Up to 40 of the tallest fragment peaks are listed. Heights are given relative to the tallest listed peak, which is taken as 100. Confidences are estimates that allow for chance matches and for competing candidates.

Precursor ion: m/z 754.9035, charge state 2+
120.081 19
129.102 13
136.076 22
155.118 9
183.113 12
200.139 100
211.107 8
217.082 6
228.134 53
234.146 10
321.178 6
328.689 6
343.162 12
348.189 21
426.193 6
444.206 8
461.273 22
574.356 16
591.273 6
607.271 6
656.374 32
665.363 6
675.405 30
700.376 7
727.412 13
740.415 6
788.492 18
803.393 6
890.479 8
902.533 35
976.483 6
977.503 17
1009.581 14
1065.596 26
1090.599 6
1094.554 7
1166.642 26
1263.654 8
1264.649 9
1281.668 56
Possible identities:
  NLDTYNLTLLNSK	confident
Formula: C66H109N17O23 | Precursor error: +2.8 ppm | Bonds covered: 10 of 12 | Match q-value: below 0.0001 | Taxon: Cellulophaga lytica
Assigned peaks:
mz,ion
129.10,y1-H2O
136.08,imm(Y)
200.14,a2
211.11,b2-NH3
217.08,internal DT
228.13,b2
234.15,y2
343.16,b3
348.19,y3
444.21,b4
461.27,y4
574.36,y5
607.27,b5
675.41,y6
788.49,y7
902.53,y8
1065.60,y9
1166.64,y10
1263.65,y11-H2O
1264.65,y11-NH3
1281.67,y11
Likely interfering peptide: VQGFTEIGSGPVISYAPAVQNK (3+), giving y6 656.37, y7 727.41, y8 890.48, y9 977.50, y10 1090.60

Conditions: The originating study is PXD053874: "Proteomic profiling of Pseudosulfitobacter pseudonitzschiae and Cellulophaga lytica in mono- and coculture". Organisms in this study: Cellulophaga lytica and Pseudosulfitobacter pseudonitzschiae. The sample: material: cells from agar colonies; medium: RMAR agar (1.2% agar). Digested with trypsin. The peptide ions were fragmented by HCD; the mass spectrometer was Orbitrap Exploris 480.